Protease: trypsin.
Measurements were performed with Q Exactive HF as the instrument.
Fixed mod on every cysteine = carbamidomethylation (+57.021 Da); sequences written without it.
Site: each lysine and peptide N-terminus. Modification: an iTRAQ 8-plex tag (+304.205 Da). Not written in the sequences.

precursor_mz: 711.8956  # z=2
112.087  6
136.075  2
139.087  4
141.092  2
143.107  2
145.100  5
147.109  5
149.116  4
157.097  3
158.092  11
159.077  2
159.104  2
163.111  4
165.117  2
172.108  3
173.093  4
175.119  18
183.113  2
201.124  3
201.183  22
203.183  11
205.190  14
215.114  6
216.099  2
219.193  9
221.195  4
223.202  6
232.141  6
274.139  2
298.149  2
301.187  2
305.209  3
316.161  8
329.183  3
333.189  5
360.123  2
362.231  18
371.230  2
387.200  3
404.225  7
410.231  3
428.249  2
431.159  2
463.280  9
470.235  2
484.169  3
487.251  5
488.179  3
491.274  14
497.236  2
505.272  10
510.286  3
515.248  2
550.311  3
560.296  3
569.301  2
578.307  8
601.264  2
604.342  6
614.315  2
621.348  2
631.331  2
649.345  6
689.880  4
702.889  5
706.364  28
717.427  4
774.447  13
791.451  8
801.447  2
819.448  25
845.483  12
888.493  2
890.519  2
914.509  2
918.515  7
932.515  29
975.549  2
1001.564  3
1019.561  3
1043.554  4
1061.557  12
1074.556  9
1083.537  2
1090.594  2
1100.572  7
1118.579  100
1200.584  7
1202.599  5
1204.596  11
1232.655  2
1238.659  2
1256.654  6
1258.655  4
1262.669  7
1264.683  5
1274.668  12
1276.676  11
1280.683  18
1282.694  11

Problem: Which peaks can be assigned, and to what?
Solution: {"y1 +R": 175.119, "y2 +G": 232.141, "y3 +T": 333.189, "y4 +A": 404.225, "y5 +T": 505.272, "y6 +V": 604.342, "y7 +L": 717.427, "y8 +G": 774.447, "y9 +A": 845.483, "y10 +S": 932.515, "y11 +E": 1061.557, "b1 +G": 362.231, "b2 +E": 491.274, "b3 +S": 578.307, "b4 +A": 649.345, "b5 +G": 706.364, "b6 +L": 819.448, "b7 +V": 918.515, "b8 +T": 1019.561, "b9 +A": 1090.594, "y1-NH3": 158.092, "y2-NH3": 215.114, "y3-NH3": 316.161, "y4-NH3": 387.200, "y10-H2O": 914.509, "y11-H2O": 1043.554, "b3-H2O": 560.296, "b4-H2O": 631.331, "b6-H2O": 801.447, "b8-H2O": 1001.564, "a2": 463.280, "a3": 550.311, "a4": 621.348, "a6": 791.451, "a7": 890.519, "parent-H2O(2+)": 702.889, "int. SA": 159.077, "int. TA": 173.093, "int. VT-H2O": 183.113, "int. VT": 201.124, "int. SAG": 216.099, "int. TAT": 274.139, "int. SAGL": 329.183, "int. GLVT": 371.230, "Imm-R-NH3": 112.087}

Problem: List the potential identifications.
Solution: GESAGLVTATGR (confidence 0.99)